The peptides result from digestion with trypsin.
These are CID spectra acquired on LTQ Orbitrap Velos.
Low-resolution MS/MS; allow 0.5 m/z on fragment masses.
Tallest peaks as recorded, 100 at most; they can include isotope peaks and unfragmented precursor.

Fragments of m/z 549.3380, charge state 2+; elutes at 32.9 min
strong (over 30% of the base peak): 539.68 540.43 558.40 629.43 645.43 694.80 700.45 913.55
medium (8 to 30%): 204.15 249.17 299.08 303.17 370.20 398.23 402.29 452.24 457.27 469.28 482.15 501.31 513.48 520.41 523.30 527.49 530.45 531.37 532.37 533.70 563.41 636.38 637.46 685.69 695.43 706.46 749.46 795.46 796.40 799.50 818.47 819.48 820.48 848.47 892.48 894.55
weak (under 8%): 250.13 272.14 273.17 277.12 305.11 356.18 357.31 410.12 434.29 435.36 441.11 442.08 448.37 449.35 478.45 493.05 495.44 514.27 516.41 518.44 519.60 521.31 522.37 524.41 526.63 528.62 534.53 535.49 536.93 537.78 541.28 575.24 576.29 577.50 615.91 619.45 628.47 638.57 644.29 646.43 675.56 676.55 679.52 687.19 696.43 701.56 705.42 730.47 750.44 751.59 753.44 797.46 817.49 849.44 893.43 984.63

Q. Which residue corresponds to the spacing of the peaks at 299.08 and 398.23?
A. Spacing 99.15 -> valine (V), residue mass 99.07.

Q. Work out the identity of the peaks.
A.
- 204.15: y2
- 299.08: b3
- 303.17: y3
- 370.20: a4
- 398.23: b4
- 402.29: y4
- 452.24: b5-NH3
- 457.27: y10^2
- 469.28: b5
- 501.31: y5
- 522.37: b6-H2O
- 523.30: b6-NH3
- 524.41: b6-NH3 isotope
- 540.43: prec-H2O^2
- 558.40: y6
- 629.43: y7
- 696.43: b8
- 700.45: y8
- 701.56: y8 isotope
- 795.46: b9
- 799.50: y9
- 894.55: b10
- 913.55: y10
- 984.63: y11

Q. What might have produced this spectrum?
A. IANVAAGVVVGK
Conf.: 99%

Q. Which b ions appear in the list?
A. b3, b4, b5, b8, b9 and b10.

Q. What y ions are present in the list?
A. y2, y3, y4, y5, y6, y7, y8, y9, y10 and y11.

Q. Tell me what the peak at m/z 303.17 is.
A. The peak at m/z 303.17 comes from y3, that is, the last 3 residues (VGK), charge 1+.

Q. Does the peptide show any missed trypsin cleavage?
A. No missed cleavages.